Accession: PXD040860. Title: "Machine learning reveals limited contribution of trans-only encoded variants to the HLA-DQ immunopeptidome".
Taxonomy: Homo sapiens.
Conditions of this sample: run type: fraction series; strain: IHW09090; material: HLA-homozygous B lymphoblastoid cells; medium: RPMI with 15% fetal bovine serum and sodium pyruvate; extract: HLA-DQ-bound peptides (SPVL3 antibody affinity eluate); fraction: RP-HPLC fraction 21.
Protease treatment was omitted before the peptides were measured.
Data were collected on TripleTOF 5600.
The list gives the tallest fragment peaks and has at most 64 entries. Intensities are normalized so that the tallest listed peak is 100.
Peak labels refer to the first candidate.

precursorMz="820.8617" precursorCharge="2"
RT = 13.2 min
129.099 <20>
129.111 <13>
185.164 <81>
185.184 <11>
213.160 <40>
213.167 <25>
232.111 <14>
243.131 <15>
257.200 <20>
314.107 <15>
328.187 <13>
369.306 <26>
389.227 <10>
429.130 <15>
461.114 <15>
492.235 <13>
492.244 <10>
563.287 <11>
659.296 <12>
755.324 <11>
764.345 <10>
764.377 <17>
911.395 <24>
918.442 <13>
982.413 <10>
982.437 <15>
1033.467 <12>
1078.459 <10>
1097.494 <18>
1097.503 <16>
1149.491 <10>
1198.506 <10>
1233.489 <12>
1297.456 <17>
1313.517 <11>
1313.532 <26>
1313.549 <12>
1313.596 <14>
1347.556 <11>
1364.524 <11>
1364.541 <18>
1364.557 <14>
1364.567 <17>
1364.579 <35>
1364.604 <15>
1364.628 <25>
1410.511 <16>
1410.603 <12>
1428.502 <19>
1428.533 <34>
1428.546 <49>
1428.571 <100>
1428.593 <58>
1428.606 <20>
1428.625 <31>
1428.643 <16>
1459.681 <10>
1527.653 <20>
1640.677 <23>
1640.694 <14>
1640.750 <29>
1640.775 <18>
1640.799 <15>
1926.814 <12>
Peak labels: y4 = 492.244 | y5 = 563.287 | y8 = 911.395 | y9 = 982.437 | y11 = 1198.506 | y12 = 1313.532 | y13 = 1428.571 | y14 = 1527.653 | b2 = 213.160 | b3 = 328.187 | b6 = 659.296 | b11 = 1149.491 | b14++ = 755.324 | y2-H2O = 243.131 | y9-CH4SO = 918.442 | y10-CH4SO = 1033.467 | y13-CH4SO = 1364.567 | a2 = 185.164
Putative IDs: {"LVDDTDAM(ox)SNACKEL": "confident, 99%"}
PTMs: oxidation on M8; Calculated mass: 1639.7069 Da; Precursor error: +1.2 ppm; Explained intensity: 34%; Species: Homo sapiens